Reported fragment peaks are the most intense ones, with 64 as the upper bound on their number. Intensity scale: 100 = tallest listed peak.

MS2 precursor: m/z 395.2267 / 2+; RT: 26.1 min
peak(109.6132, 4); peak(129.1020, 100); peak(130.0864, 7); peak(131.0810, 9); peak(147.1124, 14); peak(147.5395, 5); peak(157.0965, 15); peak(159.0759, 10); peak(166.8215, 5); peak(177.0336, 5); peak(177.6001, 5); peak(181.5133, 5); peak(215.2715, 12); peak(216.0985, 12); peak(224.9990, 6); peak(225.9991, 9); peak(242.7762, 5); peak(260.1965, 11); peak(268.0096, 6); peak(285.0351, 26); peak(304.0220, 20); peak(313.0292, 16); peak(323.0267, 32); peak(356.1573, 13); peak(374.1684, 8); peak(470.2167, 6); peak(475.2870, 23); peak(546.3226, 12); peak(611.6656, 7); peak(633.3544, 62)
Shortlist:
- GVSASQIK - 99%
Elemental formula: C33H60N10O12; Theoretical neutral mass: 788.4392 Da; Intensity explained: 60%; Neutral mass: 788.439 Da
Fragment assignments:
peak(109.6132, 4) = none; peak(129.1020, 100) = a2; peak(130.0864, 7) = y1-NH3; peak(131.0810, 9) = int SA-CO; peak(147.1124, 14) = y1; peak(147.5395, 5) = none; peak(157.0965, 15) = b2; peak(159.0759, 10) = int SA; peak(166.8215, 5) = none; peak(177.0336, 5) = none; peak(177.6001, 5) = none; peak(181.5133, 5) = none; peak(215.2715, 12) = none; peak(216.0985, 12) = int SQ; peak(224.9990, 6) = none; peak(225.9991, 9) = none; peak(242.7762, 5) = none; peak(260.1965, 11) = y2; peak(268.0096, 6) = none; peak(285.0351, 26) = none; peak(304.0220, 20) = none; peak(313.0292, 16) = none; peak(323.0267, 32) = none; peak(356.1573, 13) = none; peak(374.1684, 8) = int SASQ; peak(470.2167, 6) = none; peak(475.2870, 23) = y4; peak(546.3226, 12) = y5; peak(611.6656, 7) = none; peak(633.3544, 62) = y6

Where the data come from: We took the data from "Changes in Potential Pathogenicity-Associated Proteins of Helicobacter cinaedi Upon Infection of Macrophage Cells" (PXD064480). Source organism: Helicobacter cinaedi CCUG 18818 = ATCC BAA-847. Conditions of this sample: strain: ATCC BAA-847. Peptides were produced with trypsin as the protease. Instrument = Q Exactive HF.